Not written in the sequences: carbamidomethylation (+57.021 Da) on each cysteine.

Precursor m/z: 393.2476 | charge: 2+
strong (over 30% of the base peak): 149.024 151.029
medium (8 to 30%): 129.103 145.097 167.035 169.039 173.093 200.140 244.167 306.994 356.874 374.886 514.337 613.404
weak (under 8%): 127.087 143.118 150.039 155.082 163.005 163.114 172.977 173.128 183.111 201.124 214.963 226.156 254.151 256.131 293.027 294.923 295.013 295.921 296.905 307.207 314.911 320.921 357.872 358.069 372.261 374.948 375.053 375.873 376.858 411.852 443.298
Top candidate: TAVAAKPK (99%)
Intensity explained: 31% | Bonds covered: 5 of 7 | Observed mass: 784.481 Da
Labelled peaks: 244.167 (y2); 372.261 (y3); 443.298 (y4); 514.337 (y5); 613.404 (y6); 307.207 (y6++); 173.093 (b2); 129.103 (y1-H2O); 226.156 (y2-H2O); 155.082 (b2-H2O); 254.151 (b3-H2O); 145.097 (a2)

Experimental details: Experimental condition: organism: Nicotiana benthamiana. Proteolysis was carried out with trypsin. Spectra from Orbitrap Exploris 480, fragmentation method HCD.